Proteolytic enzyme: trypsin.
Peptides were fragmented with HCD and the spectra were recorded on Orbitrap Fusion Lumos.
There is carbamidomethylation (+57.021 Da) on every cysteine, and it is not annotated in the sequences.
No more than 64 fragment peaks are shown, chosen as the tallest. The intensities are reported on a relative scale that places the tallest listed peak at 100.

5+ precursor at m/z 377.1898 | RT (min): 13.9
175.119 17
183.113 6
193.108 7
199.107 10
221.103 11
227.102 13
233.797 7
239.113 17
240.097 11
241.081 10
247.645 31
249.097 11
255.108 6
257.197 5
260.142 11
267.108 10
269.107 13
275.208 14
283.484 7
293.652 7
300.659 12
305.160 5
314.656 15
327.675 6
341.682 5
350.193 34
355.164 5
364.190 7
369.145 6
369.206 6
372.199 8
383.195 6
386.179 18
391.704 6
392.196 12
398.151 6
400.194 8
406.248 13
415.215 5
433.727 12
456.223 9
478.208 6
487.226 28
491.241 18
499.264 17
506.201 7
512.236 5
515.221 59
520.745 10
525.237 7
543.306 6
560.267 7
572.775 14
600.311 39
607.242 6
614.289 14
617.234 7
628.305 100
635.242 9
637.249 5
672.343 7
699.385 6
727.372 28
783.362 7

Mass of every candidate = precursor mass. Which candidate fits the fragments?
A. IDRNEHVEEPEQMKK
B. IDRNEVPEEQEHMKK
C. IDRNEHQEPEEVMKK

IDRNEVPEEQEHMKK, choice B. Per candidate, the matched b and y ions number 5 for A, 9 for B and 6 for C.

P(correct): 0.99
Peak identities:
628.305	b5
515.221	internal DRNE
600.311	a5
727.372	b6
386.179	internal DRN
499.264	b4
314.656	b5(2+)
275.208	y2
406.248	y3
392.196	y6-NH3(2+)
520.745	y8-H2O(2+)
456.223	y7-H2O(2+)
400.194	internal RNE
364.190	b6(2+)
672.343	y5
543.306	y4
327.675	y5-H2O(2+)
391.704	y6-H2O(2+)
398.151	internal EHM
257.197	y2-H2O